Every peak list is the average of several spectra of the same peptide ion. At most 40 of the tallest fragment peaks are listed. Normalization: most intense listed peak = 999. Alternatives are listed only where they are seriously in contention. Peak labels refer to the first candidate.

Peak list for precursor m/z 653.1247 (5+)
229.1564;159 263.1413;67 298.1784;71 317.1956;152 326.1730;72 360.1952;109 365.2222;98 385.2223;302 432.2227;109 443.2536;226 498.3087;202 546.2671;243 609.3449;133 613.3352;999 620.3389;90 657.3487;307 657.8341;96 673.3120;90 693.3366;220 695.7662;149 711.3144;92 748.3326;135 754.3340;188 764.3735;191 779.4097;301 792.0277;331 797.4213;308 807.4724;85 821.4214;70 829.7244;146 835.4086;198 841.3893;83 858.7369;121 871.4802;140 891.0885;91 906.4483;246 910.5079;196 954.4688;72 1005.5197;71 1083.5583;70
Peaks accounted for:
317.20 y3
432.22 y4
546.27 y5
693.34 y6
764.37 y7
835.41 y8
906.45 y9
1005.52 y10
385.22 b3
498.31 b4
613.34 b5
797.42 b7
910.51 b8
779.41 b7-H2O
298.18 int(PSL)
326.17 int(IDP)
443.25 int(SLLE)
Best candidate: RVEIDPSLLEDDKEM(+15.99)LEDLVAAAFNDAAR, probability 0.90
Monoisotopic mass: 3260.5871 Da
Matched intensity: 58%
Protein's organism: Escherichia coli

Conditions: Sample species: Escherichia coli. The experiment used HCD for fragmentation.